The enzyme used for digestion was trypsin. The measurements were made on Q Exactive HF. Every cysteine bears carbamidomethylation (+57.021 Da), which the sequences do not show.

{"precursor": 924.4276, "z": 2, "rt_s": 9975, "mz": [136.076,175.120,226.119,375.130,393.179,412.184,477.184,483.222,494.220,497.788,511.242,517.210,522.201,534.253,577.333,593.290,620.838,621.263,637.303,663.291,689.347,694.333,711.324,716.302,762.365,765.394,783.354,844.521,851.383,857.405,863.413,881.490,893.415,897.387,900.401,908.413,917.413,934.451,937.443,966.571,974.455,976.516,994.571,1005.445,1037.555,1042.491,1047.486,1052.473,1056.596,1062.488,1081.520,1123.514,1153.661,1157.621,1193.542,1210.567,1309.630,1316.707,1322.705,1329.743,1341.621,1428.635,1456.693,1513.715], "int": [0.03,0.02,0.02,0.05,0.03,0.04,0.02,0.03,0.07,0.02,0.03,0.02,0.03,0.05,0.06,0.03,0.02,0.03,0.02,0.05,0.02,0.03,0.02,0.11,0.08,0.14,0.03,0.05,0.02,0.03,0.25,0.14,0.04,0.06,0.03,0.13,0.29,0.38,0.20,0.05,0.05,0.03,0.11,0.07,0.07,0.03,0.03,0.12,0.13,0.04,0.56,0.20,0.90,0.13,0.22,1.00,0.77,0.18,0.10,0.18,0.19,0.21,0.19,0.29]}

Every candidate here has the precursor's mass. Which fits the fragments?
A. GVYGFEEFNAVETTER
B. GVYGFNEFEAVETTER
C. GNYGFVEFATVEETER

Chosen: C (GNYGFVEFATVEETER). Match counts for b and y ions: 1 for A, 4 for B and 11 for C.

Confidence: near certain, 98%
Peak labels:
immonium Y 136.076
y1+ 175.120
b4-NH3+ 375.130
b5-NH3+ 522.201
y4+ 534.253
b6-NH3+ 621.263
y5+ 663.291
y6+ 762.365
y7+ 863.413
b8-NH3+ 897.387
y8+ 934.451
y9+ 1081.520
y10-NH3+ 1193.542
y10+ 1210.567
y11+ 1309.630
y12+ 1456.693
y13+ 1513.715